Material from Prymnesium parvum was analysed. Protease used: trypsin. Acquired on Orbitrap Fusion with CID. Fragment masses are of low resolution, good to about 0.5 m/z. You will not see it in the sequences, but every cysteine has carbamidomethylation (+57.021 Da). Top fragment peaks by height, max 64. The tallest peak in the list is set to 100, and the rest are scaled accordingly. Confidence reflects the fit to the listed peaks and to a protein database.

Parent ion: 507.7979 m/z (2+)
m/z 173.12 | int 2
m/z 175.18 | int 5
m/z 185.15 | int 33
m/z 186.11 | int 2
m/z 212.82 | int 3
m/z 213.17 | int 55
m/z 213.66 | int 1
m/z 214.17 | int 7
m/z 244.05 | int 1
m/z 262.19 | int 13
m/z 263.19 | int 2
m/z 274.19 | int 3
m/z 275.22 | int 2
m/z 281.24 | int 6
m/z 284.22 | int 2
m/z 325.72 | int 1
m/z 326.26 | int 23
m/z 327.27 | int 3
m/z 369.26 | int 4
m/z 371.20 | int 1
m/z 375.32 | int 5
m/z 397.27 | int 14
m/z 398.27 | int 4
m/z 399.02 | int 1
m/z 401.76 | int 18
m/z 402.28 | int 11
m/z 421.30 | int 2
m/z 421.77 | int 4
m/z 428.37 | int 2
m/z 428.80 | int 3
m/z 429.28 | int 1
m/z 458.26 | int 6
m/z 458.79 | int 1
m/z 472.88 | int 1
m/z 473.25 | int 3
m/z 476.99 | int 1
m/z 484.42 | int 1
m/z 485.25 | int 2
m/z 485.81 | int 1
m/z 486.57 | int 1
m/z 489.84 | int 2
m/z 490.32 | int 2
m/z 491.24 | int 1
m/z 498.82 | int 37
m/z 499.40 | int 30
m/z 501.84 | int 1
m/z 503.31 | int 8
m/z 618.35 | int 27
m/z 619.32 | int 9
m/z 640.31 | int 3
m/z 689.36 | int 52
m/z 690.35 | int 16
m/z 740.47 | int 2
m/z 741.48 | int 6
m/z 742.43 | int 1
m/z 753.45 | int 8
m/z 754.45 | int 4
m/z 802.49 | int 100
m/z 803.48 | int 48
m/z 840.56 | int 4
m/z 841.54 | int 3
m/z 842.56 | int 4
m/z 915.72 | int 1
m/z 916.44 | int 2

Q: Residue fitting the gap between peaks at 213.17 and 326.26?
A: A residue mass of 113.08, that of leucine or isoleucine (L/I), matches the observed gap of 113.09.

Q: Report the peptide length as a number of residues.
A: The peptide is 9 residues long.

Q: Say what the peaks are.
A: {"y1": 175.18, "a2": 185.15, "b2": 213.17, "y2": 262.19, "b3": 326.26, "a4": 369.26, "y3": 375.32, "b4": 397.27, "b4 13C": 398.27, "y7(2+)": 401.76, "y8(2+)": 458.26, "y4-H2O": 485.25, "precursor-H2O(2+)": 498.82, "y4": 503.31, "y5": 618.35, "y5 13C": 619.32, "b6": 640.31, "y6": 689.36, "y6 13C": 690.35, "b7": 753.45, "b7 13C": 754.45, "y7": 802.49, "y7 13C": 803.48, "b8": 840.56}

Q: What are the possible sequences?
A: VLLADQLSR (confident)

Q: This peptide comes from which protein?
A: Uncharacterized protein (AB1Y20_018156, A0AB34JNH8), residues 98 to 106.

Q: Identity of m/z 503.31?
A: The signal at m/z 503.31 is annotated y4: the last 4 residues (QLSR), charge 1+.

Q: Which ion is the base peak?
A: The peak at m/z 802.49 is the ion y7, which here means the last 7 residues (LADQLSR), charge 1+.